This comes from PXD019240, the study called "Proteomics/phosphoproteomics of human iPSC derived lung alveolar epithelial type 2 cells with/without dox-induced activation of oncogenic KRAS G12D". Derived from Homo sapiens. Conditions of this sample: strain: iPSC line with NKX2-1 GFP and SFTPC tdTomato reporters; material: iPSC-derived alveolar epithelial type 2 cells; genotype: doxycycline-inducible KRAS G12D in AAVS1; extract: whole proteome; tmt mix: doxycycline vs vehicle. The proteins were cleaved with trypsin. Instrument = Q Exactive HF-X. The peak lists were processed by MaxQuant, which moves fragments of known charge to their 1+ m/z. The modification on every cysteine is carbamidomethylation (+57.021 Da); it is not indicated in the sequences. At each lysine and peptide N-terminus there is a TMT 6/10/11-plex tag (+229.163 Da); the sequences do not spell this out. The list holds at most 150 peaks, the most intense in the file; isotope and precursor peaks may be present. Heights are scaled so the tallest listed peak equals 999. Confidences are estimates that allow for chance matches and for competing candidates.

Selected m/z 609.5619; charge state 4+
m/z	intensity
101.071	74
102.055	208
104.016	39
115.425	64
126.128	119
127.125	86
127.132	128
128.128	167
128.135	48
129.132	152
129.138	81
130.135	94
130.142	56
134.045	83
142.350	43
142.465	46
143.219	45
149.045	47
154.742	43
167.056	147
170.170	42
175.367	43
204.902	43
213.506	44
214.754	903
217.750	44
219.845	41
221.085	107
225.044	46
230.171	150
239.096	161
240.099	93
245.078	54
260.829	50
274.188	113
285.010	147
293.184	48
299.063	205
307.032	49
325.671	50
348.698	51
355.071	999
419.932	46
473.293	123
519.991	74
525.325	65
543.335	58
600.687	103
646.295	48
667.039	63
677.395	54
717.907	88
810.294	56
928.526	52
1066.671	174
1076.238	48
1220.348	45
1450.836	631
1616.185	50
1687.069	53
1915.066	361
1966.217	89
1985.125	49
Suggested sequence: NAKKGQGGAGAGDDEEED
Confidence: tentative
Precursor neutral mass: 2434.218 Da
Peaks accounted for: 134.045 [y1]; 543.335 [b11³⁺]; 600.687 [b13³⁺]; 1915.066 [b14]; 245.078 [y2-H2O]; 101.071 [Imm-Q]; 102.055 [Imm-E]; 230.171 [whole tag]; 126.128 [tag reporter]; 127.125 [tag reporter]; 127.132 [tag reporter]; 128.128 [tag reporter]; 128.135 [tag reporter]; 129.132 [tag reporter]; 129.138 [tag reporter]; 130.135 [tag reporter]; 130.142 [tag reporter]